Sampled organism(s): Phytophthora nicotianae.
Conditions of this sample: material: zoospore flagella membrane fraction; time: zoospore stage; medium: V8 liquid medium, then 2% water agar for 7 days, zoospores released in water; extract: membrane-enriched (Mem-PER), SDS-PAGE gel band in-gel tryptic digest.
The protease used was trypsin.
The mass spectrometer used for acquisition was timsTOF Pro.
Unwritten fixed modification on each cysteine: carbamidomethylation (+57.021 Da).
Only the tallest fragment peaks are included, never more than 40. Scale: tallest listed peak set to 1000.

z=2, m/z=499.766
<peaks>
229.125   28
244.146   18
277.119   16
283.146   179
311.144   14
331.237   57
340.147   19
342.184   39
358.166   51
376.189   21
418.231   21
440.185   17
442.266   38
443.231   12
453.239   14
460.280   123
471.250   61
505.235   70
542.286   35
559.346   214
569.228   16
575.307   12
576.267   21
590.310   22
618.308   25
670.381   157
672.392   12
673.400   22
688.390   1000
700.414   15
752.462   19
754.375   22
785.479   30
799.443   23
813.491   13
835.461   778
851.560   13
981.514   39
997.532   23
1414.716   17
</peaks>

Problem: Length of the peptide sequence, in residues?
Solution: 8 residues.

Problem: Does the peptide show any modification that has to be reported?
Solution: No, nothing to report.

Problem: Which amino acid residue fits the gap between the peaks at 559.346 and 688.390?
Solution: Gap: 129.044 | Match: glutamate (E) | Residue mass: 129.043

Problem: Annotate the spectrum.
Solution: 277.119 [int FE]; 283.146 [a2+]; 311.144 [b2+]; 331.237 [y3+]; 358.166 [int EVE]; 376.189 [int FEV]; 418.231 [y7++]; 440.185 [b3+]; 442.266 [y4-H2O+]; 460.280 [y4+]; 471.250 [int EVEL]; 505.235 [int FEVE]; 559.346 [y5+]; 670.381 [y6-H2O+]; 688.390 [y6+]; 835.461 [y7+]

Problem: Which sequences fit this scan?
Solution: YFEVELAK
Probability correct: 0.99